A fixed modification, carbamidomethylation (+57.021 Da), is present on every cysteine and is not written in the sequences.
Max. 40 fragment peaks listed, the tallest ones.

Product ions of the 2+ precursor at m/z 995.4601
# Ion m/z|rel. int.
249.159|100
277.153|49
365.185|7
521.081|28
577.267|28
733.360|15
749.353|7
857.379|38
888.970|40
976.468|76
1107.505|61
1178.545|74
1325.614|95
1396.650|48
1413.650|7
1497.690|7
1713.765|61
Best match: YITDTAFAMGWRPDMSK (confidence 99%)
PTMs: none
Calculated mass: 1988.9125 Da
Precursor error: -3.4 ppm
Explained intensity: 91%
Bond coverage: 10 of 16
Order taken from the database: Y1-I2, T3-D4, G10-W11, P13-D14, M15-K17
Fragment ions:
a2: 249.159
b2: 277.153
y3: 365.185
y5: 577.267
y6: 733.360
y13 2+: 749.353
y15 2+: 857.379
y8: 976.468
y9: 1107.505
y10: 1178.545
y11: 1325.614
y12: 1396.650
b12: 1413.650
y13: 1497.690
y15: 1713.765

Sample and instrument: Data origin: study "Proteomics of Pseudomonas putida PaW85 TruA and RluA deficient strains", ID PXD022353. The sample was obtained from Pseudomonas putida KT2440. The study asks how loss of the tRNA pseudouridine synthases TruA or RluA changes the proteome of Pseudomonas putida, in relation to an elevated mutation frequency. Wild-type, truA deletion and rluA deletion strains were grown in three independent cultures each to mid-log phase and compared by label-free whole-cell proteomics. Sample conditions: strain: PaW85 (KT2440 isogenic); material: whole cells; genotype: rluA deletion; medium: M9 glucose + casamino acids; time: mid-log phase. Protease for the digest: trypsin. The experiment used LTQ Orbitrap XL as its mass spectrometer.